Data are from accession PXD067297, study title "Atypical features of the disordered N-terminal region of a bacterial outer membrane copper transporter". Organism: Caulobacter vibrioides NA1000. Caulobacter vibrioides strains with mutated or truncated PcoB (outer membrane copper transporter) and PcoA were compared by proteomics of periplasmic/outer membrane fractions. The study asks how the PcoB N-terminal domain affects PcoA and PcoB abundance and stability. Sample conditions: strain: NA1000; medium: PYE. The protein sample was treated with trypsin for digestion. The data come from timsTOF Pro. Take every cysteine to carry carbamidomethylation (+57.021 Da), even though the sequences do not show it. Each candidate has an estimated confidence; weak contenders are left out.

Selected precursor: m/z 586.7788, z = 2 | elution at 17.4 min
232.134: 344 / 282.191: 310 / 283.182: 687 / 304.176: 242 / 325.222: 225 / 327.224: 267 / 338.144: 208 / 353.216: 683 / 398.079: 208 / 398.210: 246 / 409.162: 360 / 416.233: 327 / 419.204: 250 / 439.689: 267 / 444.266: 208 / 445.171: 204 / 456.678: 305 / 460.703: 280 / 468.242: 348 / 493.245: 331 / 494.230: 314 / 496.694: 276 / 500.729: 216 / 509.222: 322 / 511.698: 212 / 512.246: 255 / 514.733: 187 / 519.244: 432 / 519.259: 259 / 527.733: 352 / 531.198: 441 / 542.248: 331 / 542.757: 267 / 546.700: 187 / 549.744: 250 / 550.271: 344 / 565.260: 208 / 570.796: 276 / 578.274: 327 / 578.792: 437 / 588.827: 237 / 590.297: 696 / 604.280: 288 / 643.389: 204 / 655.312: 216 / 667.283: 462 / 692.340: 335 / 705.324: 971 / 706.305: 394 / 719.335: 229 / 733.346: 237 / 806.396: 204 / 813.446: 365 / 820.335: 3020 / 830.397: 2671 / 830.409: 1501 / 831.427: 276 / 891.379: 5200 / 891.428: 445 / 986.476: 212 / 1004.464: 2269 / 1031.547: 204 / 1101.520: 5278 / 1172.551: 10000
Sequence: APIADN(+0.98)ATADGR, probability 99%
Theoretical neutral mass: 1171.5469 Da
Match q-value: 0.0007
Protein: Outer membrane protein (CCNA_00201, A0A0H3C5D4)
Residues: 201-212
Organism: Caulobacter vibrioides
Precursor neutral mass: 1171.543 Da
Order taken from the database: T8-R12
Assignments: 519.259 [y5+] | 590.297 [y6+] | 705.324 [y7+] | 820.335 [y8+] | 891.379 [y9+] | 1004.464 [y10+] | 1101.520 [y11+] | 353.216 [b4+] | 468.242 [b5+] | 494.230 [y10-NH3++] | 542.248 [y11-H2O++] | 542.757 [y11-NH3++] | 565.260 [b6-H2O+] | 325.222 [a4+] | 578.274 [precursor-NH3++] | 1172.551 [precursor+]